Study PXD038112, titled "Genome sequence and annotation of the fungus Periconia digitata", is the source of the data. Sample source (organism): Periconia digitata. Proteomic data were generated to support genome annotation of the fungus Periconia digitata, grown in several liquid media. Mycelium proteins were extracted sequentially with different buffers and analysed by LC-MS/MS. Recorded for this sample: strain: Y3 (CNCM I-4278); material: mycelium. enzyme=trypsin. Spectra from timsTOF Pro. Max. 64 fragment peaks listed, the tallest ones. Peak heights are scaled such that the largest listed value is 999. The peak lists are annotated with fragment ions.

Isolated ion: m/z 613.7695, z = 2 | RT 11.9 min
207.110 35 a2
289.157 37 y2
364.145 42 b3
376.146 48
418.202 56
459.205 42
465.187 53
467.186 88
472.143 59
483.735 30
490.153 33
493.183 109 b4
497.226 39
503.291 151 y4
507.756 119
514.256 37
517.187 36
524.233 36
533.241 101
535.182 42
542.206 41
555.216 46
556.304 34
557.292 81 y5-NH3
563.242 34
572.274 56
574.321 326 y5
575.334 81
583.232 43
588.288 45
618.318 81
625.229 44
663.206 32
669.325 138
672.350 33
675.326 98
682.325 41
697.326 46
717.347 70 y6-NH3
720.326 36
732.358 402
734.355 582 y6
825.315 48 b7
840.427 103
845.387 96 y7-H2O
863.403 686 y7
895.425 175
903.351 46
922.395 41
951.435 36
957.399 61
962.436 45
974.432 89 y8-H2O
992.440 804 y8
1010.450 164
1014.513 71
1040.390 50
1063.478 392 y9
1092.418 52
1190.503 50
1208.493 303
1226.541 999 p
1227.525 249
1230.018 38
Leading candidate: YAEEC[Carbamidomethyl]ATLNR
Posterior probability: 99%
Close rivals: -
Modified residues: carbamidomethylation on C5; Formula: C50H79N15O19S; Explained intensity: 56%; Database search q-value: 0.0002; Protein match: BRO domain-containing protein 1 (PDIGIT_LOCUS10286, A0A9W4XX71); Protein's organism: Periconia digitata; Neutral mass: 1225.524 Da; Residues the ladder does not order: N9-R10